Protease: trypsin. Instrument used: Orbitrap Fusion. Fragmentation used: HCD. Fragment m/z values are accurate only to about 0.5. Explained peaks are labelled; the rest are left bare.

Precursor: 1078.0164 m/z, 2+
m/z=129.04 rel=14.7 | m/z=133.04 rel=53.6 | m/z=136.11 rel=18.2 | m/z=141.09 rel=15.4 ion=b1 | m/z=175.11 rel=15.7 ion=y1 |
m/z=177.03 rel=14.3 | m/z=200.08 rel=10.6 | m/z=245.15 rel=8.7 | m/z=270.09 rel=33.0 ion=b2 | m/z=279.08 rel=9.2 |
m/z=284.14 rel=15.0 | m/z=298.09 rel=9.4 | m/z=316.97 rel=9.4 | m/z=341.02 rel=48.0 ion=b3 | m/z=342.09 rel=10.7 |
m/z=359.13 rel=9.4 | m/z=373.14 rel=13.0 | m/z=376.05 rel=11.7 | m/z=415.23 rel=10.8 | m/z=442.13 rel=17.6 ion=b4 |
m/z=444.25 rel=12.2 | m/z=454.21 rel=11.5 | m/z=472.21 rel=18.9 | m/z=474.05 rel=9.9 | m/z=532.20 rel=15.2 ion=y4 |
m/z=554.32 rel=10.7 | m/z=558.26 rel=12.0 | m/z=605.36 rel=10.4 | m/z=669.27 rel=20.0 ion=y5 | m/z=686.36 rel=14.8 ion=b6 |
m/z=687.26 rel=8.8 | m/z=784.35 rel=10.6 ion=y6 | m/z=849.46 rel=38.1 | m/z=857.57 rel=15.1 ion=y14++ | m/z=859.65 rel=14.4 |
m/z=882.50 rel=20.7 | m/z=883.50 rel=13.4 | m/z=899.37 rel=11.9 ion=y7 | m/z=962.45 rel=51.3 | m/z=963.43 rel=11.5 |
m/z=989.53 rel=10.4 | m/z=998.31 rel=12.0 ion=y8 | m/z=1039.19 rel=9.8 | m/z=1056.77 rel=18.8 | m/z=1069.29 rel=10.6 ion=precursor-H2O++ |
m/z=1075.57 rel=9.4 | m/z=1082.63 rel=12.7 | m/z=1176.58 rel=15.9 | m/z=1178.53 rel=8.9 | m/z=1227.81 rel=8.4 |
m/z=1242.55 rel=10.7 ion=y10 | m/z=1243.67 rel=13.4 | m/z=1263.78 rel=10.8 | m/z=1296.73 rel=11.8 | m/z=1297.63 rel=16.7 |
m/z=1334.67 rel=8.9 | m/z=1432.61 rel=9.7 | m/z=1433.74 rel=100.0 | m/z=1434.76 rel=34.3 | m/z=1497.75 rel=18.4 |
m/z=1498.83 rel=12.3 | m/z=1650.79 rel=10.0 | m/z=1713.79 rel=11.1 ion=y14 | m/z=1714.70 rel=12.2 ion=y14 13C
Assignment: [Carbamyl]-PEATPFQVMIVDDHPLM[Oxidation]R
Reliability: probable
Other candidates: none
Modified residues: carbamylation on the N-terminus and oxidation on M17
Theoretical neutral mass: 2154.0238 Da
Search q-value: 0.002
Precursor neutral mass: 2154.018 Da
Order not fixed by the main ion series: P5-F6, Q7-V8, M9-I10, P15-M17